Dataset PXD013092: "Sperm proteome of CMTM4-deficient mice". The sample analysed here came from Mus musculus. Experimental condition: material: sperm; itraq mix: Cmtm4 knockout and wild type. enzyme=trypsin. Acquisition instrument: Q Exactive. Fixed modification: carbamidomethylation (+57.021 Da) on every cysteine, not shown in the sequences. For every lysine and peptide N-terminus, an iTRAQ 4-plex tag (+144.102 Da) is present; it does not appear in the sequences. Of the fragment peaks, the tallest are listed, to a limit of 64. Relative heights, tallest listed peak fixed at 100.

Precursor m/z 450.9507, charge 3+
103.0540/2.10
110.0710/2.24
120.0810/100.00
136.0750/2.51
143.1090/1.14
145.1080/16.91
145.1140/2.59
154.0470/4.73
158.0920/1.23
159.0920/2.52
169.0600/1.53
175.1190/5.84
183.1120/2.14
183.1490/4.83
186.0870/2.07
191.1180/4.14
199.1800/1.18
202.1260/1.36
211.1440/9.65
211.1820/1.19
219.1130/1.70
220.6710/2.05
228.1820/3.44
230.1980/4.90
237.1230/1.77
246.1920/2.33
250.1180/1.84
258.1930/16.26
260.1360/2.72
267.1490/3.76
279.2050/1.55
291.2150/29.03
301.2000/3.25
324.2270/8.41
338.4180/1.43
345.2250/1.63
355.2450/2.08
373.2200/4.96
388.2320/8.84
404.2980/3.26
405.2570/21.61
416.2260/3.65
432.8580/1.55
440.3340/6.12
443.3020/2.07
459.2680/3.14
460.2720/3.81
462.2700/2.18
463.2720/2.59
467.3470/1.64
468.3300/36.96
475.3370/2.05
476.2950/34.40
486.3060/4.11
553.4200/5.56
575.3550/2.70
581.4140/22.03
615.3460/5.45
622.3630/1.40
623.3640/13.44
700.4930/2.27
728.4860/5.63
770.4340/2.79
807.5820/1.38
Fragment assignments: {"immonium F": 120.0810, "b3+": 468.3300, "y3+": 476.2950, "y1+": 291.2150, "b4+": 581.4140, "y2+": 405.2570, "intact tag": 145.1080, "b1+": 258.1930, "y4+": 623.3640, "internal PI": 211.1440, "y2-NH3+": 388.2320, "internal PIL": 324.2270, "a3+": 440.3340, "b5+": 728.4860, "a4+": 553.4200, "a1+": 230.1980, "internal PI-CO": 183.1490, "internal FA-CO": 191.1180, "y3-NH3+": 459.2680, "y5+": 770.4340, "b2+": 355.2450, "internal AN": 186.0870, "internal FA": 219.1130, "internal AN-CO": 158.0920}
Suggested sequence: IPILFFANK (prob. 0.99)
Mods: only the fixed ones
Formula: C62[13C]6H107N13[15N]2O13
Error: -0.9 ppm
Explained intensity: 78%
Bonds covered: 8 of 8
Protein: ADP-ribosylation factor-like protein 6 (Arl6, O88848)
Neutral mass: 1349.830 Da